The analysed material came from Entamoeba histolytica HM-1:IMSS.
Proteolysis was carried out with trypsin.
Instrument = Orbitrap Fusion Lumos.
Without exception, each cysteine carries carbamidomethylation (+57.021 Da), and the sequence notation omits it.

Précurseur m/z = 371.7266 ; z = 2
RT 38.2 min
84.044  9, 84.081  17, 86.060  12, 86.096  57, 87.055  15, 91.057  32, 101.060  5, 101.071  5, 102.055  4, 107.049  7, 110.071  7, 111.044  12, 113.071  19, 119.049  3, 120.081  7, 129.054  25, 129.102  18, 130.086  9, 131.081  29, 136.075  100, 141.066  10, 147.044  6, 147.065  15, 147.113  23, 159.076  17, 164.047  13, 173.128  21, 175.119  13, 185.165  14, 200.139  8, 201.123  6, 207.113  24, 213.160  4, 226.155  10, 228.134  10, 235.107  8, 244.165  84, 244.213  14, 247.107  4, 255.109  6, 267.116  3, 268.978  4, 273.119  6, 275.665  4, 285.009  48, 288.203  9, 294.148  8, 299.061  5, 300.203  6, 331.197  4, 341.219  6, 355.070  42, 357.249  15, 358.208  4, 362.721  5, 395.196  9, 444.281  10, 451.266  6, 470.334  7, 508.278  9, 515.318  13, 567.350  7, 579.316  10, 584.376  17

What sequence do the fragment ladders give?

The precursor at m/z 371.7266 with charge 2+ has a neutral mass of 741.439 Da.

y series, C-terminal end first, starting from the mass of water plus a proton (19.018):
y1 147.113: +128.095 = K
y2 244.165: +97.052 = P
y3 357.249: +113.084 = L/I
y4 470.334: +113.085 = L/I
y5 584.376: +114.042 = N
Step from the final y ion to the whole peptide (MH+): 158.07 = tentatively A + S, or G + T, order unknown

From the N-terminus, the b series, with one proton (1.007) as its origin:
b2 159.076: +158.069 = tentatively A + S, or G + T, order unknown
b3 273.119: +114.043 = N

Reading, N- to C-terminus: (158.069 Da)NLLPK (unresolved stretches are given as masses). L is written for L/I.

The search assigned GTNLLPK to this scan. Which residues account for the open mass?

Gap 158.069 -> GT (158.069)
The peptide's calculated mass is 741.438 Da.

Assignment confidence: 99%
Identified fragments:
| m/z | ion |
|---|---|
| 244.165 | y2+ |
| 86.096 | immonium L/I |
| 131.081 | a2+ |
| 147.113 | y1+ |
| 129.102 | y1-H2O+ |
| 159.076 | b2+ |
| 84.081 | immonium K-NH3 |
| 584.376 | y5+ |
| 357.249 | y3+ |
| 87.055 | immonium N |
| 141.066 | b2-H2O+ |
| 579.316 | b6-NH3+ |
| 226.155 | y2-H2O+ |
| 130.086 | y1-NH3+ |
| 470.334 | y4+ |
| 567.350 | y5-NH3+ |
| 255.109 | b3-H2O+ |
| 341.219 | int NLL |
| 273.119 | b3+ |
| 362.721 | precursor-H2O++ |